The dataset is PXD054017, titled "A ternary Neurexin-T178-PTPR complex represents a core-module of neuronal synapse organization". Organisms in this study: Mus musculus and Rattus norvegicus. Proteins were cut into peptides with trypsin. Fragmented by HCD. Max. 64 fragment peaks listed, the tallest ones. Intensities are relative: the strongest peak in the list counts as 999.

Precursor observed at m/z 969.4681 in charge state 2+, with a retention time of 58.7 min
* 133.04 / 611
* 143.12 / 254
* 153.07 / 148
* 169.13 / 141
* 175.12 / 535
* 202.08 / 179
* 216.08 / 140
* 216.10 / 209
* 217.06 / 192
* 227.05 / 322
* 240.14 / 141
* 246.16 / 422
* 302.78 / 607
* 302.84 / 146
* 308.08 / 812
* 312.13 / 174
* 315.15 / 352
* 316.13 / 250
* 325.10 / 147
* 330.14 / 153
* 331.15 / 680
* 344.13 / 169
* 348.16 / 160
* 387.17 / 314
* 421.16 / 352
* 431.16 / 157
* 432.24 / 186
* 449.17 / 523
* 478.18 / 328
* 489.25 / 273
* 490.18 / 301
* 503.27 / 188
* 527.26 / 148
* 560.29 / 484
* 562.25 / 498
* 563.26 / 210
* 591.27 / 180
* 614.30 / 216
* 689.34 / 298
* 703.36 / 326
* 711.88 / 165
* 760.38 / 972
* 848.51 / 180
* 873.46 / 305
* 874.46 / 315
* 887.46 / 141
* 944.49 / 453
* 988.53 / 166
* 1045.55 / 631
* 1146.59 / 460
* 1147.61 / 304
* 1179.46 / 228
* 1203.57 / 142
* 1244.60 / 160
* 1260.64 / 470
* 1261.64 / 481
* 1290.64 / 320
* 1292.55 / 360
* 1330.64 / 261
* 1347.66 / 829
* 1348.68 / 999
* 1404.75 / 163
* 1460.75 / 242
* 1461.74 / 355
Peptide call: AVC[Carbamidomethyl]M[Oxidation]LSNTTAIAE[Carbamidomethyl]AWAR, probability 0.70
Neutral mass: 1936.922 Da
Assignments:
* 133.04 / 611 (immonium C(cam))
* 143.12 / 254 (a2)
* 153.07 / 148 (?)
* 169.13 / 141 (?)
* 175.12 / 535 (y1)
* 202.08 / 179 (?)
* 216.08 / 140 (?)
* 216.10 / 209 (?)
* 217.06 / 192 (?)
* 227.05 / 322 (?)
* 240.14 / 141 (?)
* 246.16 / 422 (y2)
* 302.78 / 607 (?)
* 302.84 / 146 (?)
* 308.08 / 812 (?)
* 312.13 / 174 (?)
* 315.15 / 352 (?)
* 316.13 / 250 (?)
* 325.10 / 147 (?)
* 330.14 / 153 (?)
* 331.15 / 680 (b3)
* 344.13 / 169 (?)
* 348.16 / 160 (int M[Oxidation]LS)
* 387.17 / 314 (?)
* 421.16 / 352 (int C[Carbamidomethyl]M[Oxidation]L)
* 431.16 / 157 (?)
* 432.24 / 186 (y3)
* 449.17 / 523 (?)
* 478.18 / 328 (b4)
* 489.25 / 273 (?)
* 490.18 / 301 (?)
* 503.27 / 188 (y4)
* 527.26 / 148 (b5-CH4SO)
* 560.29 / 484 (?)
* 562.25 / 498 (?)
* 563.26 / 210 (?)
* 591.27 / 180 (b5)
* 614.30 / 216 (b6-CH4SO)
* 689.34 / 298 (y5)
* 703.36 / 326 (?)
* 711.88 / 165 (?)
* 760.38 / 972 (y6)
* 848.51 / 180 (?)
* 873.46 / 305 (y7)
* 874.46 / 315 (y7 isotope)
* 887.46 / 141 (?)
* 944.49 / 453 (y8)
* 988.53 / 166 (?)
* 1045.55 / 631 (y9)
* 1146.59 / 460 (y10)
* 1147.61 / 304 (?)
* 1179.46 / 228 (?)
* 1203.57 / 142 (?)
* 1244.60 / 160 (?)
* 1260.64 / 470 (y11)
* 1261.64 / 481 (y11 isotope)
* 1290.64 / 320 (?)
* 1292.55 / 360 (?)
* 1330.64 / 261 (y12-NH3)
* 1347.66 / 829 (y12)
* 1348.68 / 999 (?)
* 1404.75 / 163 (?)
* 1460.75 / 242 (y13)
* 1461.74 / 355 (y13 isotope)